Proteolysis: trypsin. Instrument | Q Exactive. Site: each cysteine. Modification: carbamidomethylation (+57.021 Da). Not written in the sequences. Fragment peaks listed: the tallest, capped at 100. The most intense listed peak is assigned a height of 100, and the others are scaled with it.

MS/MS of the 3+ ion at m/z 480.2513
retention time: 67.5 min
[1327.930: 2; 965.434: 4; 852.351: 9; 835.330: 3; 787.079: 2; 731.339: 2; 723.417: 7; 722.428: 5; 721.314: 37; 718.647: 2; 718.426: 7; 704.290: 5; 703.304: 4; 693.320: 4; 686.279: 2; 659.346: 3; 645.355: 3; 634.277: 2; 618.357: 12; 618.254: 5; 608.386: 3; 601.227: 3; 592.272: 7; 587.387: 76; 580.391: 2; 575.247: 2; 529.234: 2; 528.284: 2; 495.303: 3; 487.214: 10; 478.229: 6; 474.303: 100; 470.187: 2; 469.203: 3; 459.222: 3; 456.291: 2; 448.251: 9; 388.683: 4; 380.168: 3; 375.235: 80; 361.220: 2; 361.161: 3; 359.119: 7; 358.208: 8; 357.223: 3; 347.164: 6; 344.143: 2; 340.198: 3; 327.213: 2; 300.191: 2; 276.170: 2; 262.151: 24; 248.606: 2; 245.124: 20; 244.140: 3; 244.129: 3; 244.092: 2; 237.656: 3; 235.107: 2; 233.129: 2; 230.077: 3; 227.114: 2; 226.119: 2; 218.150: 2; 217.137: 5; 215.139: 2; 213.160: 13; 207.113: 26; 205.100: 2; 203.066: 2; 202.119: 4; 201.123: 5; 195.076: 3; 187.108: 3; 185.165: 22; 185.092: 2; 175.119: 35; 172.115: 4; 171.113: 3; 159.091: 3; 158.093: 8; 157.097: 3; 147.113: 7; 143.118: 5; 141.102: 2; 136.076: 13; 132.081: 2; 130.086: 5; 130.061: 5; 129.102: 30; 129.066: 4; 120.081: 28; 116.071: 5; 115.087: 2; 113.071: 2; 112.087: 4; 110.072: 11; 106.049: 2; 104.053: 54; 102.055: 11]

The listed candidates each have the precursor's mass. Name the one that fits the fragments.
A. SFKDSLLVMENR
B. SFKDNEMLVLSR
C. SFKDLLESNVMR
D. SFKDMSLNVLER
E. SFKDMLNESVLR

Best fit: B
b and y ion matches: 3 for A, 14 for B, 3 for C, 3 for D and 6 for E.

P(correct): 99%
Labelled peaks: 175.12 = y1, 262.15 = y2, 375.24 = y3, 474.30 = y4, 237.66 = y4++, 587.39 = y5, 718.43 = y6, 235.11 = b2, 478.23 = b4, 592.27 = b5, 721.31 = b6, 361.16 = b6++, 852.35 = b7, 965.43 = b8, 158.09 = y1-NH3, 244.14 = y2-H2O, 245.12 = y2-NH3, 357.22 = y3-H2O, 358.21 = y3-NH3, 456.29 = y4-H2O, 575.25 = b5-NH3, 703.30 = b6-H2O, 704.29 = b6-NH3, 835.33 = b7-NH3, 207.11 = a2, 693.32 = a6, 185.17 = int LV-CO, 201.12 = int LS, 213.16 = int LV, 230.08 = int DN, 244.09 = int NE, 244.13 = int KD, 276.17 = int FK, 300.19 = int VLS, 359.12 = int DNE, 487.21 = int KDNE, 102.06 = immonium E, 104.05 = immonium M, 112.09 = immonium R-NH3, 120.08 = immonium F